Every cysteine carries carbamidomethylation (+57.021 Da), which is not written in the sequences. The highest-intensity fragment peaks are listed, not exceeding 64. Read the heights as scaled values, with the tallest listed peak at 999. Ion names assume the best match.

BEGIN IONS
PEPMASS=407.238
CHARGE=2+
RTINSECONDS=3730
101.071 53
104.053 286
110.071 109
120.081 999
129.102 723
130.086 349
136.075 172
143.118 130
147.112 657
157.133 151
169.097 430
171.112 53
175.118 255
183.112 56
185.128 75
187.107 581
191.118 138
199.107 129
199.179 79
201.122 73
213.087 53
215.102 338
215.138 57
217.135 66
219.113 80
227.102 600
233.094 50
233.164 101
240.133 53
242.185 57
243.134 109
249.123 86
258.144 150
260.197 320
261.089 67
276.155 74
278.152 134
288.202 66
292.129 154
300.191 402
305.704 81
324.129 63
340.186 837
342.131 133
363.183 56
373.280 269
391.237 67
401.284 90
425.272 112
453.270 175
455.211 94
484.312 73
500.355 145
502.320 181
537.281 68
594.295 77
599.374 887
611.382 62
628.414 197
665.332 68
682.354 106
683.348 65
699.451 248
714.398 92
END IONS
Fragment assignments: {"y1-H2O": 129.102, "y1-NH3": 130.086, "y1": 147.112, "a2": 187.107, "b2": 215.102, "y2-H2O": 242.185, "y2": 260.197, "y5^2": 300.191, "int(PEL)": 340.186, "int(DPE)": 342.131, "y3": 373.280, "int(PELI)": 453.270, "int(DPEL)": 455.211, "y4-H2O": 484.312, "y4": 502.320, "y5": 599.374, "y6": 714.398}
Possible identities:
- VDPELIK 0.99
PTMs: none
Elemental formula: C37H64N8O12
Share of listed intensity explained: 48%
Measured neutral mass: 812.461 Da
Specificity: one end was not made by the enzyme
Order not shown by the fragments: none

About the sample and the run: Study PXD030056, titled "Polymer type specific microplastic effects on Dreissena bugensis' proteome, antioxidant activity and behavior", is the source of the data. organism=Dreissena rostriformis bugensis. Sample conditions: material: digestive gland. Proteins were cut into peptides with trypsin. Measured on Q Exactive HF-X.